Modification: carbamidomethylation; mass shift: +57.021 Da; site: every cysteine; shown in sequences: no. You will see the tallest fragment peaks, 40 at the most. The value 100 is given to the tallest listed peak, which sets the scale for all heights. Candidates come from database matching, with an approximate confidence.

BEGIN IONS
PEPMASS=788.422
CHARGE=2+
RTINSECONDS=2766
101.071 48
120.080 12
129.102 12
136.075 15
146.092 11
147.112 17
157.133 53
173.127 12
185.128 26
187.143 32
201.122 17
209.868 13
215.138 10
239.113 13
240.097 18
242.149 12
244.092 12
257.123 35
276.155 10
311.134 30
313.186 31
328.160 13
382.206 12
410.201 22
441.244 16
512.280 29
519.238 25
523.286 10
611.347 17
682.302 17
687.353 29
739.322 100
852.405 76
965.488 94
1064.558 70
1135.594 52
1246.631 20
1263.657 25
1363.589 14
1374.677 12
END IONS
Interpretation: AIQQAVLLGYNEEK (0.99)
PTMs: none; Elemental formula: C70H114N18O23; Calculated mass: 1574.8304 Da; Intensity explained: 79%; Bond coverage: 11 of 13; Neutral mass: 1574.829 Da; Termini: one end was not made by the enzyme; Order not fixed by the main ion series: A1-I2, N11-E12
Fragment matches: 147.112 is y1, 276.155 is y2, 519.238 is y4, 682.302 is y5, 739.322 is y6, 852.405 is y7, 965.488 is y8, 1064.558 is y9, 1135.594 is y10, 1263.657 is y11, 185.128 is b2, 313.186 is b3, 441.244 is b4, 512.280 is b5, 611.347 is b6, 129.102 is y1-H2O, 1246.631 is y11-NH3, 1374.677 is y12-NH3, 687.353 is y12-H2O(2+), 157.133 is a2, 242.149 is int(IQ), 244.092 is int(NE), 257.123 is int(QQ), 328.160 is int(QQA), 101.071 is immonium Q, 136.075 is immonium Y

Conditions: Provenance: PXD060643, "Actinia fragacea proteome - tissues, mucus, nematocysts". The origin of the sample is Actinia fragacea. Sample conditions: extract: SDT buffer protein extract, trypsin digest. Digestion enzyme: trypsin. Spectra from Q Exactive HF.